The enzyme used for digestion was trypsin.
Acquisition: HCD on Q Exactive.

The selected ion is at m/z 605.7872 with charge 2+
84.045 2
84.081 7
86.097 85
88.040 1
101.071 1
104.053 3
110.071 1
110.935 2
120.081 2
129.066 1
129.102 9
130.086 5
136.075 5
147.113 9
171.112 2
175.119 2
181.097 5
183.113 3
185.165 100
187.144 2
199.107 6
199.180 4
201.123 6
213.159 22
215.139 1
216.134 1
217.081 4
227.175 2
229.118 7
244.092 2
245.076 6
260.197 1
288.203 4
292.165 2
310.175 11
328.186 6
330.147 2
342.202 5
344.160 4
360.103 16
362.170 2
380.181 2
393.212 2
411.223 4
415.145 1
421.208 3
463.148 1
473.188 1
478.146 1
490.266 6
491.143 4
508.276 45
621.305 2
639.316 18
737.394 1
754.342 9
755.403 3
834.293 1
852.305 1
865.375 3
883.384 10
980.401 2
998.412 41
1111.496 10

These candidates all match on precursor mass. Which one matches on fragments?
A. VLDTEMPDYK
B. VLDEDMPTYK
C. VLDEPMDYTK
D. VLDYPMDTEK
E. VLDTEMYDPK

Answer: B
b and y ions with a match: 7 for A, 11 for B, 8 for C, 6 for D and 6 for E.

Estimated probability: 0.99
Fragment assignments: 185.165 a2, 86.097 imm. L/I, 508.276 y4, 998.412 y8, 213.159 b2, 639.316 y5, 360.103 internal DED, 310.175 y2, 883.384 y7, 1111.496 y9, 129.102 y1-H2O, 754.342 y6, 147.113 y1, 84.081 imm. K-NH3, 229.118 internal LD, 201.123 internal LD-CO, 245.076 internal DE, 490.266 y4-H2O, 328.186 b3, 199.107 internal PT, 130.086 y1-NH3, 181.097 internal PT-H2O, 136.075 imm. Y, 344.160 internal PTY-H2O, 411.223 y3, 491.143 internal DEDM, 217.081 internal DE-CO, 865.375 y7-H2O, 104.053 imm. M, 362.170 internal PTY, 171.112 internal PT-CO, 292.165 y2-H2O, 621.305 y5-H2O, 980.401 y8-H2O, 330.147 internal MPT, 84.045 imm. E-H2O, 393.212 y3-H2O, 473.188 internal LDED, 88.040 imm. D